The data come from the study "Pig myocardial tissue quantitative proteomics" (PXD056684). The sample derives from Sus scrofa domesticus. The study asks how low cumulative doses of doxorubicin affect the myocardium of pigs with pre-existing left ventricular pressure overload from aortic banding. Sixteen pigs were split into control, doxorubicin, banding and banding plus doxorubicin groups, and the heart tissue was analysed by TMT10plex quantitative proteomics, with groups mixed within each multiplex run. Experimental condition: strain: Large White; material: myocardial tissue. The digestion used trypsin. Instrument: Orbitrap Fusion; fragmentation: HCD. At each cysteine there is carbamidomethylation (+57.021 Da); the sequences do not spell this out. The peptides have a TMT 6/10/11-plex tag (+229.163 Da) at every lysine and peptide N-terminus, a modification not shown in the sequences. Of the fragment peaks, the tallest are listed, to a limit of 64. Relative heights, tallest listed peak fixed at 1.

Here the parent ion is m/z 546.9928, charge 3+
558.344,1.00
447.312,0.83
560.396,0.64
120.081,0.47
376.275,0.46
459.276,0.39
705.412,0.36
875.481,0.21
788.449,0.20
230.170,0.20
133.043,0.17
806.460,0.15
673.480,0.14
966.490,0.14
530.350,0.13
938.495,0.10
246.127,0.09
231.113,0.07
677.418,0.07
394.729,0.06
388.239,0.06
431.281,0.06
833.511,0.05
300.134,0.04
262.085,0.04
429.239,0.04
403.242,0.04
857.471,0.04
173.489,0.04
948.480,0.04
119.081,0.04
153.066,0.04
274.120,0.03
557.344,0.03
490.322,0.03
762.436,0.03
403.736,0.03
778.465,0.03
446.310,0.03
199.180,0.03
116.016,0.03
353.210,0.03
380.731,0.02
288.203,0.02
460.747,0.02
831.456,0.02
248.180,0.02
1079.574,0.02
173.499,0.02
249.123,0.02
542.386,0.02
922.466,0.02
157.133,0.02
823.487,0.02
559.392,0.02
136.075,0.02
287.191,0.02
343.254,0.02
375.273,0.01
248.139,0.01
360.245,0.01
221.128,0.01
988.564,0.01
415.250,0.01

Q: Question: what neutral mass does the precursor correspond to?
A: The value is 1637.957 Da, the product of (m/z − 1.00728) and 3.

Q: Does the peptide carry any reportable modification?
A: Negative.

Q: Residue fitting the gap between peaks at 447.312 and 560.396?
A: Gap 113.084: leucine or isoleucine (L/I), residue mass 113.084.

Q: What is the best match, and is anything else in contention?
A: GTAVFTCILAK (confidence 99%)

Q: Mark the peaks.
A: 120.081 (immonium F) | 133.043 (immonium C(cam)) | 221.128 (internal FT-CO) | 230.170 (tag ion) | 231.113 (internal FT-H2O) | 246.127 (internal CI-CO) | 249.123 (internal FT) | 262.085 (internal TC) | 274.120 (internal CI) | 287.191 (b1) | 360.245 (a2) | 376.275 (y1) | 388.239 (b2) | 431.281 (a3) | 447.312 (y2) | 459.276 (b3) | 530.350 (a4) | 542.386 (y3-H2O) | 558.344 (b4) | 560.396 (y3) | 673.480 (y4) | 677.418 (a5) | 705.412 (b5) | 778.465 (a6) | 788.449 (b6-H2O) | 806.460 (b6) | 833.511 (y5) | 938.495 (a7) | 948.480 (b7-H2O) | 966.490 (b7) | 1079.574 (b8)

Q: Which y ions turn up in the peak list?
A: y1, y2, y3, y4 and y5.

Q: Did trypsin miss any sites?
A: Zero missed sites.